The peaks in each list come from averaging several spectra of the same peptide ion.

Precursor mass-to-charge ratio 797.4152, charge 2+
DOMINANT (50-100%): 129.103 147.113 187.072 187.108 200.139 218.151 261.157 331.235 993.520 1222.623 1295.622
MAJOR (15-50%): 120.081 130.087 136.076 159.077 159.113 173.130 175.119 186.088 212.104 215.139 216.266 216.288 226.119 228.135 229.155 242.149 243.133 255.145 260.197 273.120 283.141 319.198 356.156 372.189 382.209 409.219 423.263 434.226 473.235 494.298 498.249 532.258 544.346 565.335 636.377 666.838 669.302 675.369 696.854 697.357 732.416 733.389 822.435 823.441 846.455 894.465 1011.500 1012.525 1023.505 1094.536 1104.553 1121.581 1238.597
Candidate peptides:
- VSGQTQFNGV[Dioxidation]NVLAK (very high)
Modifications: dioxidation on V10
Monoisotopic mass: 1592.8158 Da
Matched intensity: 42%
Cleavages seen: 10 of 14
Protein's organism: Escherichia coli
Stretches of unproven order: V1-S2, G3-Q4, G9-V10, N11-V12
Fragment annotation: [(147.113, "y(1) +K"), (218.151, "y(2) +A"), (331.235, "y(3) +L"), (544.346, "y(5) +NV"), (732.416, "y(7) +GV[Dioxidation]"), (846.455, "y(8) +N"), (993.520, "y(9) +F"), (1121.581, "y(10) +Q"), (1222.623, "y(11) +T"), (187.108, "b(2) +VS"), (372.189, "b(4) +GQ"), (473.235, "b(5) +T"), (129.103, "y(1)-18"), (130.087, "y(1)-17"), (200.139, "y(2)-18"), (1104.553, "y(10)-17"), (666.838, "y(12)-18(2+)"), (226.119, "b(3)-18"), (159.113, "a(2)"), (273.120, "SGQ internal"), (120.081, "immonium F")]

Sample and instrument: Biological source: Escherichia coli. Method used for fragmentation: HCD.